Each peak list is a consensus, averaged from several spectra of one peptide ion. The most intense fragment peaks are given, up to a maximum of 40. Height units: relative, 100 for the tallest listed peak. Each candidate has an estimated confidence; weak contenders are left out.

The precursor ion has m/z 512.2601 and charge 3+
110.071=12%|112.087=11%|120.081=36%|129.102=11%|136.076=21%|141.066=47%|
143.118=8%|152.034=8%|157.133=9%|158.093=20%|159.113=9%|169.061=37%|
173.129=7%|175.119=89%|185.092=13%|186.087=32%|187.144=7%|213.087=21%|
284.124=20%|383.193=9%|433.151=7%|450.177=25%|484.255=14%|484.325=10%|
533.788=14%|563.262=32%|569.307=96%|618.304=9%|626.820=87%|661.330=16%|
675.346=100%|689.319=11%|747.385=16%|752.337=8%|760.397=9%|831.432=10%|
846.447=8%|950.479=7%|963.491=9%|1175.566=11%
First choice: ANPDAVVVAIIC(cam)DR, carrying a sodium ion in place of a proton (+21.982 Da) at an undetermined site
Est. probability: 0.99
Protein: Cysteine synthase B (cysM, P16703)
Taxon: Escherichia coli
Marked peaks:
* 175.12 = y1
* 450.18 = y3
* 563.26 = y4
* 747.39 = y6
* 846.45 = y7
* 626.82 = y11(2+)
* 675.35 = y12(2+)
* 186.09 = b2
* 689.32 = b7
* 433.15 = y3-NH3
* 618.30 = y11-NH3(2+)
* 169.06 = b2-NH3
* 158.09 = a2
* 661.33 = a7
* 112.09 = R-NH3 immonium

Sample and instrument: Origin (species): Escherichia coli. Spectra were acquired by HCD fragmentation.